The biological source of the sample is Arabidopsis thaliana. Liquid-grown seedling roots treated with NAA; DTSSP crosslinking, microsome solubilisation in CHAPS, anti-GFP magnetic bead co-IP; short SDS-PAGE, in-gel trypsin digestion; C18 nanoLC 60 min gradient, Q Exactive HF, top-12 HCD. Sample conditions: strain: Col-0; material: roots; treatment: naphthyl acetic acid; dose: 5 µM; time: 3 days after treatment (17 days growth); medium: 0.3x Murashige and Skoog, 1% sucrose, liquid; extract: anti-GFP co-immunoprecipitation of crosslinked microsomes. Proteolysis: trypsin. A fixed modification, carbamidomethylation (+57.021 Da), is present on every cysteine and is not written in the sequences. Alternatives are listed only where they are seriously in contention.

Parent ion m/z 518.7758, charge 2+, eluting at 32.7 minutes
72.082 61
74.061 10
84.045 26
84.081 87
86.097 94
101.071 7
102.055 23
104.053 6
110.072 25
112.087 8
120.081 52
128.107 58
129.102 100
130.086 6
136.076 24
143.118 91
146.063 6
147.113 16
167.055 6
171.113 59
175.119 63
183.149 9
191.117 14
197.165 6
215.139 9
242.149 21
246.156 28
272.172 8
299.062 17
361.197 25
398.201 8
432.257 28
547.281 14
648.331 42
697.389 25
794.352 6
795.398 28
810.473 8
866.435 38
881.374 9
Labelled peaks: y1 = 175.119; y3 = 432.257; y4 = 547.281; y5 = 648.331; y6 = 795.398; y6^2 = 398.201; y7 = 866.435; b2 = 171.113; b3 = 242.149; a2 = 143.118; imm T = 74.061; imm E-H2O = 84.045; imm K-NH3 = 84.081; imm L/I = 86.097; imm E = 102.055; imm R-NH3 = 112.087; imm F = 120.081
Match: GLAFTDKER
ID confidence: firm
PTMs: none
Intensity explained: 59%
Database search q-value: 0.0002
Order taken from the database: G1-L2, K7-E8